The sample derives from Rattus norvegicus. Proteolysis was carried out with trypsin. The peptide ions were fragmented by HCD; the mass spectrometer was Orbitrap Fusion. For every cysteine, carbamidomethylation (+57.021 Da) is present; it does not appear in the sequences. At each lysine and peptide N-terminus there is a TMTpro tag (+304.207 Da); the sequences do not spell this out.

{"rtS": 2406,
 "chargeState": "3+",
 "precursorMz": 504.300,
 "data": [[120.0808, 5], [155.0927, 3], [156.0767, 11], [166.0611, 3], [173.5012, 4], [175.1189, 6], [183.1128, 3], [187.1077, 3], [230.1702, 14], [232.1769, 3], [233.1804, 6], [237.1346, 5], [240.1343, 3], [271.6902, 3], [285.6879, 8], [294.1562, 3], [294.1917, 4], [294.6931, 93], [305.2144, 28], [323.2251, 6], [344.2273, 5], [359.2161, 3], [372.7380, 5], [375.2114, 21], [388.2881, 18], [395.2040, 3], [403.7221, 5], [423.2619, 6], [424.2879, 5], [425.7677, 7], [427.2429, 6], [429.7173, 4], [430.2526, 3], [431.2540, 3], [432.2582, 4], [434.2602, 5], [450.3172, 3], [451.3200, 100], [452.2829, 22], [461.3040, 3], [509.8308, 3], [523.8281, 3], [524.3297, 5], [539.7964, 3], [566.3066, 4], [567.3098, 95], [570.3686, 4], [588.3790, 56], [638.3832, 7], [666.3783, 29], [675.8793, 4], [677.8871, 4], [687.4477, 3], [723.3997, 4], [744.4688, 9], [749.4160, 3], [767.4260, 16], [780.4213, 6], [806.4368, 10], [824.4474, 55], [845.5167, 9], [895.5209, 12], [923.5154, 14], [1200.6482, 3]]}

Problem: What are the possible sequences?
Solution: FDVTGVHK
Probability: 99%

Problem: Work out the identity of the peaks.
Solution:
mz,ion
451.32,y1
588.38,y2
294.69,y2++
687.45,y3
344.23,y3++
744.47,y4
372.74,y4++
845.52,y5
423.26,y5++
452.28,b1
567.31,b2
666.38,b3
767.43,b4
824.45,b5
923.52,b6
570.37,y2-H2O
749.42,b4-H2O
806.44,b5-H2O
424.29,a1
638.38,a3
895.52,a6
237.13,internal VH
294.16,internal GVH
395.20,internal TGVH
120.08,immonium F
305.21,whole tag

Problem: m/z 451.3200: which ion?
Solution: The ion at m/z 451.3200 is y1, corresponding to the last residue (K), charge 1+.